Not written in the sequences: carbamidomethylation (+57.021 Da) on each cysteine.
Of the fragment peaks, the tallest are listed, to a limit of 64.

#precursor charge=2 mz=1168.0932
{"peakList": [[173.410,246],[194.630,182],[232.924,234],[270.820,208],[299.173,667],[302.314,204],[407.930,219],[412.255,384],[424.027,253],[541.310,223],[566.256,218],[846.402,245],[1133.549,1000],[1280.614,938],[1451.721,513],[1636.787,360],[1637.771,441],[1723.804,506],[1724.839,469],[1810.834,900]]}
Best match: LGQIISSGEGIFPEELVDEFR - 90%
Molecular formula: C105H163N25O35; Calculated mass: 2334.1743 Da; Explained intensity: 59%; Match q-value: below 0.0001; Measured neutral mass: 2334.172 Da
Identified fragments: 299.173 b3, 412.255 b4, 566.256 y4, 1133.549 y9, 1280.614 y10, 1636.787 y14, 1723.804 y15, 1810.834 y16

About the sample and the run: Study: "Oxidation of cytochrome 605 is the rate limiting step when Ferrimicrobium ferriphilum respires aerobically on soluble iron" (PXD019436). The sample was sourced from Ferrimicrobium acidiphilum DSM 19497. Conditions of this sample: strain: DSM 19497; material: cells. The proteins underwent trypsin digestion. Fragment spectra were generated by HCD and measured on Orbitrap Fusion.